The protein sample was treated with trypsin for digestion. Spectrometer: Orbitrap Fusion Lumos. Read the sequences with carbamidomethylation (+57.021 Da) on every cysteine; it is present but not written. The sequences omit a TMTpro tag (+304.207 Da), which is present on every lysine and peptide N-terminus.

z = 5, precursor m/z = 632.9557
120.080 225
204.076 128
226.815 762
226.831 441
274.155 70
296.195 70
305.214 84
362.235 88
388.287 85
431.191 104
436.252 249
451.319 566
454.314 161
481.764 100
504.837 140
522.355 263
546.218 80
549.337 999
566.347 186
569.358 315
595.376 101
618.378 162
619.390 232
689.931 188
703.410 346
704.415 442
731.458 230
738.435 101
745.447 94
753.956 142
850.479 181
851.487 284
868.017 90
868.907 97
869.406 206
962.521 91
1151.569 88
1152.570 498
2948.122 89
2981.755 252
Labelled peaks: 451.319 is y1 | 522.355 is y2 | 362.235 is b1 | 454.314 is b3^2 | 504.837 is b4^2 | 569.358 is b5^2 | 689.931 is b7^2 | 753.956 is b8^2 | 868.017 is b10^2 | 745.447 is b8-17^2 | 305.214 is cleaved tag
Peptide: GIKTEQLQLDTAMWDTAQAK
Certainty: 90%
PTMs: only the fixed ones | Calculated monoisotopic mass: 3159.7420 Da | Share of listed intensity explained: 24% | Bonds covered: 9 of 19 | Stretches of unproven order: I2-K3, Q6-L7, L9-D10, T11-Q18